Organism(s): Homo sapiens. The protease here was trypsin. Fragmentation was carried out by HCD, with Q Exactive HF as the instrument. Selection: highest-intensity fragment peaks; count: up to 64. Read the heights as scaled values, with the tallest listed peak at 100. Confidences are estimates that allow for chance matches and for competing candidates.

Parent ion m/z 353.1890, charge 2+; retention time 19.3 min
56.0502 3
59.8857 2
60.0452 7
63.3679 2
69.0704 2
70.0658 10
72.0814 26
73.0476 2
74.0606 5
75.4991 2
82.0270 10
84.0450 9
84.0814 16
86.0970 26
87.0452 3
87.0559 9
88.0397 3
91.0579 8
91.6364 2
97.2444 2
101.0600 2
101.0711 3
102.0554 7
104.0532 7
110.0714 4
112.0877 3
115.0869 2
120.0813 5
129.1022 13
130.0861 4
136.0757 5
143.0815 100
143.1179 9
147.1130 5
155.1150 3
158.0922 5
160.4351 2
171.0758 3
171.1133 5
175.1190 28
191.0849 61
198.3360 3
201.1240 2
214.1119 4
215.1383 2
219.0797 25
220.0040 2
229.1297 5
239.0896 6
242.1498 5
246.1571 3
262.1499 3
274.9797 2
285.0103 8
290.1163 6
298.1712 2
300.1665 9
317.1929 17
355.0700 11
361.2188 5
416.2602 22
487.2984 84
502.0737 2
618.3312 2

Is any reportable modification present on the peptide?
The answer is no.

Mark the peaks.
  175.1190 y1 +R
  246.1571 y2 +A
  317.1929 y3 +A
  416.2602 y4 +V
  487.2984 y5 +A
  219.0797 b2 +SM
  290.1163 b3 +A
  158.0922 y1-NH3
  229.1297 y2-NH3
  300.1665 y3-NH3
  60.0452 a1
  191.0849 a2
  115.0869 int AA-CO
  143.0815 int AA
  143.1179 int AV-CO
  171.1133 int AV
  242.1498 int AVA
  72.0814 Imm-V
  104.0532 Imm-M
  112.0877 Imm-R-NH3

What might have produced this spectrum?
SMAVAAR - 99%

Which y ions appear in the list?
y1, y2, y3, y4 and y5.

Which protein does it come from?
VPS10 domain-containing receptor SorCS1 (SORCS1, Q8WY21), residues 98 to 104; the same sequence is also encoded elsewhere (other genes: 1).

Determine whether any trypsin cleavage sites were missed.
Zero.